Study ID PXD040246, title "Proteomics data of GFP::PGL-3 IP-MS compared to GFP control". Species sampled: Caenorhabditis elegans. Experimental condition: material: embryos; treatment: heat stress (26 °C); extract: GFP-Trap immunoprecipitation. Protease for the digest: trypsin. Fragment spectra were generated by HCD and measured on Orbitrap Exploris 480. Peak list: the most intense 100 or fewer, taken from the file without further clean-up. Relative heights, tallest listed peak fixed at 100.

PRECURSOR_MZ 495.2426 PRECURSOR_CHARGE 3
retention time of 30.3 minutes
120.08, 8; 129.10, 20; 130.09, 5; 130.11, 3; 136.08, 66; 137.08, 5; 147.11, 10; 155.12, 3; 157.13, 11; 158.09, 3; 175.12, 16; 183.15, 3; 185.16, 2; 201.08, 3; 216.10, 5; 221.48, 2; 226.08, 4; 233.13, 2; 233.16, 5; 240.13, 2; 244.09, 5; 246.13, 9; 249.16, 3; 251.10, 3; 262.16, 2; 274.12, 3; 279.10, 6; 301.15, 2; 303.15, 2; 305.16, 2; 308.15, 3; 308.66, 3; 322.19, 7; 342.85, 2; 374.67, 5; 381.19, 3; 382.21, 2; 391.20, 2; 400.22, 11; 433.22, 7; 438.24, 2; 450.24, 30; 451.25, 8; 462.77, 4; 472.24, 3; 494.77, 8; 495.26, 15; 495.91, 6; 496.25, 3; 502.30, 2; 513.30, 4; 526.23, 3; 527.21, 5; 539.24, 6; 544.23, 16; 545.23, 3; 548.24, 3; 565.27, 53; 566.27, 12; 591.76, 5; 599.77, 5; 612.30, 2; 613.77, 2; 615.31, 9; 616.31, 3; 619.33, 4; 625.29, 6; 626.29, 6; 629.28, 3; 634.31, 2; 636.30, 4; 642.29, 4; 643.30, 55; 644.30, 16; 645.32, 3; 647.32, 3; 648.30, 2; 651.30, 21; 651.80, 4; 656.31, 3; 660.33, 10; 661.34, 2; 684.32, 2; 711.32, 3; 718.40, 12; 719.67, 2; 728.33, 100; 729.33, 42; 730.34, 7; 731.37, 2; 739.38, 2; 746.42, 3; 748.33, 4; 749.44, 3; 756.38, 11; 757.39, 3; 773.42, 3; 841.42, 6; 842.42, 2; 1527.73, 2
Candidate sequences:
1. NEKGDVIYDQFR, 0.99
Modified residues: none; Chemical formula: C65H98N18O22; Precursor mass error: -2.9 ppm; Matched intensity: 64%; Cleavages seen: 8 of 11; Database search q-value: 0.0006; Source protein: Valine--tRNA ligase (glp-4, Q9U1Q4); Location: 204-215; Protein's organism: Caenorhabditis elegans; Stretches of unproven order: N1-E2, K3-D5
Labelled peaks: 120.08 = F immonium; 136.08 = Y immonium; 137.08 = Y immonium 13C; 158.09 = y1-NH3; 175.12 = y1; 216.10 = a2; 226.08 = b2-H2O; 244.09 = b2; 251.10 = internal-YD-CO; 279.10 = internal-YD; 301.15 = internal-KGD; 305.16 = y2-NH3; 322.19 = y2; 400.22 = internal-KGDV; 433.22 = y3-NH3; 450.24 = y3; 451.25 = y3 13C; 526.23 = b5-H2O; 527.21 = b5-NH3; 544.23 = b5; 545.23 = b5 13C; 548.24 = y4-NH3; 565.27 = y4; 566.27 = y4 13C; 612.30 = y10-NH3 2+; 625.29 = b6-H2O; 643.30 = b6; 644.30 = b6 13C; 728.33 = y5; 729.33 = y5 13C; 756.38 = b7; 757.39 = b7 13C; 841.42 = y6; 842.42 = y6 13C